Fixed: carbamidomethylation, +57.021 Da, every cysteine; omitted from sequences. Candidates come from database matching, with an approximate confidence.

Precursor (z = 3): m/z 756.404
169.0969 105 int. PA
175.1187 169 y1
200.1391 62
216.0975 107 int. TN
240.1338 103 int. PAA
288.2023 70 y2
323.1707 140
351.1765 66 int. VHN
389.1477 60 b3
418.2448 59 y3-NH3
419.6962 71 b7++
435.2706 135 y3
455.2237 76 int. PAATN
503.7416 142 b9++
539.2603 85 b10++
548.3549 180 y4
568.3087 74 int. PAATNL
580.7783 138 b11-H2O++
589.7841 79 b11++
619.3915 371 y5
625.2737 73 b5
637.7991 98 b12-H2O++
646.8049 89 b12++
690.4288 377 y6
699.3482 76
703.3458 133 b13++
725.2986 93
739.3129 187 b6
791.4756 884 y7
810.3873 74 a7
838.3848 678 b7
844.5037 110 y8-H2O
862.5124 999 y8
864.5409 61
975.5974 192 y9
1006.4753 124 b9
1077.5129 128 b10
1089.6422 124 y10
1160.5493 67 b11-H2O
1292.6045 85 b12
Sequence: ICDVHNVPAATNLATAAIFLR (confidence 0.99)
Monoisotopic mass: 2266.1892 Da
Share of listed intensity explained: 94%
Cleavages seen: 16 of 20
Neutral mass: 2266.190 Da
Order taken from the database: I1-D3, V4-H5, P8-A9

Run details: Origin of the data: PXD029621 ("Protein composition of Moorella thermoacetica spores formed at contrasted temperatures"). Biological source: Moorella thermoacetica ATCC 39073. Cleaved with trypsin. For these measurements the instrument was Exactive Plus and fragmentation was done by HCD.